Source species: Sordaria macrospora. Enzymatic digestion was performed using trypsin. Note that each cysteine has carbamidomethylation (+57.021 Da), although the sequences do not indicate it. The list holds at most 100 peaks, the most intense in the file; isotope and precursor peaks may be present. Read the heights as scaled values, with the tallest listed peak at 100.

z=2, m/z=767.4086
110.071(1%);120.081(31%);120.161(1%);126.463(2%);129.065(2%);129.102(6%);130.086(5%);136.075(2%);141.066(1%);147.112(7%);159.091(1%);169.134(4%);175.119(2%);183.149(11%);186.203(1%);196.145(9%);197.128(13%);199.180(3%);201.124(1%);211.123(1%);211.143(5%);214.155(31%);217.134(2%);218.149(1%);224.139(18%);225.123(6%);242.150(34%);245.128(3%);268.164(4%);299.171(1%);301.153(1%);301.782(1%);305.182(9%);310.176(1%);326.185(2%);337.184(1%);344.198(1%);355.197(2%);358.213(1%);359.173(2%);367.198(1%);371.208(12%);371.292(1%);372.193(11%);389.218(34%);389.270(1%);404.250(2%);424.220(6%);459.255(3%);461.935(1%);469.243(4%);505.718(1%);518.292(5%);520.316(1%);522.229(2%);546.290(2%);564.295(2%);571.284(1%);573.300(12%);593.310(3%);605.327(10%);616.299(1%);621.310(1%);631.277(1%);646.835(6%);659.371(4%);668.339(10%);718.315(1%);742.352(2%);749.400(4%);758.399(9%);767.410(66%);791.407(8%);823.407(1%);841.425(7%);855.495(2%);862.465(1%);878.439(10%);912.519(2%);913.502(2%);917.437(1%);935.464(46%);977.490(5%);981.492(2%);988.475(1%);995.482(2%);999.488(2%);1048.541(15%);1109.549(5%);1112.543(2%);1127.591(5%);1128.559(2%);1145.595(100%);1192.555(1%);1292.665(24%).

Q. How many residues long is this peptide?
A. Residues: 14.

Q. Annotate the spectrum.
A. [(120.081, "imm(F)"), (129.102, "y1-H2O"), (130.086, "y1-NH3"), (147.112, "y1"), (159.091, "imm(W)"), (183.149, "internal-PL-CO"), (201.124, "y2-NH3"), (211.143, "internal-PL"), (214.155, "a2"), (217.134, "internal-FP-CO"), (218.149, "y2"), (224.139, "b2-H2O"), (225.123, "b2-NH3"), (242.150, "b2"), (245.128, "internal-FP"), (268.164, "internal-PLG"), (301.153, "internal-SNV"), (305.182, "y3"), (355.197, "internal-PLGS"), (358.213, "internal-LFP"), (371.208, "b3-H2O"), (372.193, "b3-NH3"), (389.218, "b3"), (404.250, "y4"), (469.243, "b4-NH3"), (518.292, "y5"), (564.295, "y11-H2O 2+"), (573.300, "y11 2+"), (605.327, "y6"), (646.835, "y12 2+"), (758.399, "precursor-H2O 2+"), (767.410, "precursor 2+"), (791.407, "y7"), (878.439, "y8"), (935.464, "y9"), (999.488, "b9-NH3"), (1048.541, "y10"), (1112.543, "b10-H2O"), (1127.591, "y11-H2O"), (1128.559, "y11-NH3"), (1145.595, "y11"), (1292.665, "y12")]

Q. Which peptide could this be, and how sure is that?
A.
- QLFPLGSWSNVSAK - 99%

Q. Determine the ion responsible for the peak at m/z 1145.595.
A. The annotation at m/z 1145.595 is y11, which stands for the last 11 residues (PLGSWSNVSAK), charge 1+.